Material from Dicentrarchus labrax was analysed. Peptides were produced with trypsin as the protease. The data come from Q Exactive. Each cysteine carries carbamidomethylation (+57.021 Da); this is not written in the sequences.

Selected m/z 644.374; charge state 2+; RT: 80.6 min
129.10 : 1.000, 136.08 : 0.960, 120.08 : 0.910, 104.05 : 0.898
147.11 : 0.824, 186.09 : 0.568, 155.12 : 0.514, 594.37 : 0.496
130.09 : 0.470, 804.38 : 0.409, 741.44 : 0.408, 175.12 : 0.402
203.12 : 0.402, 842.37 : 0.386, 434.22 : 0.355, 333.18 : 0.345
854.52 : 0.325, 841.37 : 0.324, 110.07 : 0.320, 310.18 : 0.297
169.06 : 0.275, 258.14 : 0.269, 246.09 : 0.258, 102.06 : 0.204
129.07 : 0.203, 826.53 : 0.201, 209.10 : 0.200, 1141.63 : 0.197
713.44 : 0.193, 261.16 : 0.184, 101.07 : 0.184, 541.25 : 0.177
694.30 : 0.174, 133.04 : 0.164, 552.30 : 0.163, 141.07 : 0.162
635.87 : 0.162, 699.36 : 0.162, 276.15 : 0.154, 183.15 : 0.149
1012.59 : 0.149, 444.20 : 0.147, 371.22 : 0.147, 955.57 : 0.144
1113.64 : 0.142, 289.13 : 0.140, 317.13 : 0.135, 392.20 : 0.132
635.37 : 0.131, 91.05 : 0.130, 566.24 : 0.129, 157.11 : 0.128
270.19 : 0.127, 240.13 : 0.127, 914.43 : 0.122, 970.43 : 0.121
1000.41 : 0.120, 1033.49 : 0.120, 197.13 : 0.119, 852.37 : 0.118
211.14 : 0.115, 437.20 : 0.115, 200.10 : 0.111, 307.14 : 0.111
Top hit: RLPLNFLTGEK, 99%
Elemental formula: C59H98N16O16
Matched intensity: 42%
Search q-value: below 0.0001
Taxon: Dicentrarchus labrax
Neutral mass: 1286.733 Da
Stretches of unproven order: R1-L2, P3-N5
Matched peaks:
147.11,y1
276.15,y2
333.18,y3
434.22,y4
270.19,b2
594.37,b5
741.44,b6
371.22,b6 2+
854.52,b7
955.57,b8
1012.59,b9
1141.63,b10
129.10,y1-H2O
130.09,y1-NH3
258.14,y2-H2O
713.44,a6
826.53,a7
1113.64,a10
635.37,precursor-H2O 2+
635.87,precursor-NH3 2+
102.06,immonium E
120.08,immonium F